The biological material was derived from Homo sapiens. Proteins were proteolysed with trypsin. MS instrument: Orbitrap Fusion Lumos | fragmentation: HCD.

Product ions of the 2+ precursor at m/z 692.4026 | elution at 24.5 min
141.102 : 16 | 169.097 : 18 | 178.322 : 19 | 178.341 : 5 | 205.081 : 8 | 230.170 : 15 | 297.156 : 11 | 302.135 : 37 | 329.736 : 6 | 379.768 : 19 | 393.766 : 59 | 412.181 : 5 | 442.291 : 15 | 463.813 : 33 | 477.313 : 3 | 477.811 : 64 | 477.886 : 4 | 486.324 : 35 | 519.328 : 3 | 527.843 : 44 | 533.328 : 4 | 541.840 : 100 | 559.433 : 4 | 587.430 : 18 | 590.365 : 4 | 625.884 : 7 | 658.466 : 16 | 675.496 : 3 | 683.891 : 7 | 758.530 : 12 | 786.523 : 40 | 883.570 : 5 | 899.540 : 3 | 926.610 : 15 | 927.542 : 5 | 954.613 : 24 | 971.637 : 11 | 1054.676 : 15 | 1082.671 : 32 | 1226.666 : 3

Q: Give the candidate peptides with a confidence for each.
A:
1. [+229.1629]-K[+229.1629]AQPAQPAD (confidence 99%)

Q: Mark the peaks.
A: 541.840: b6^2, 477.811: b5^2, 786.523: b3, 302.135: y3, 1082.671: b6, 954.613: b5, 587.430: b1, 169.097: internal PA, 658.466: b2, 141.102: internal PA-CO, 1054.676: a6, 230.170: cleaved tag, 442.291: b4^2, 758.530: a3, 297.156: internal AQP, 205.081: y2, 683.891: prec-NH3^2, 625.884: b8^2, 412.181: y4-H2O, 883.570: b4, 533.328: b6-NH3^2, 590.365: b7^2, 559.433: a1

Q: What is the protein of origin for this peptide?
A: Proteasome subunit alpha type-1 (PSMA1, P25786), residues 243 to 251.

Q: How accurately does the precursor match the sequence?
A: Since the calculated m/z is 692.4035, the error works out to -1.2 ppm.

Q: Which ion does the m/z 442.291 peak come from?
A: You are looking at b4^2 at m/z 442.291, which corresponds to the first 4 residues (KAQP), charge 2+.

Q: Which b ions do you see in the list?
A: b1, b2, b3, b4, b5, b6, b7 and b8.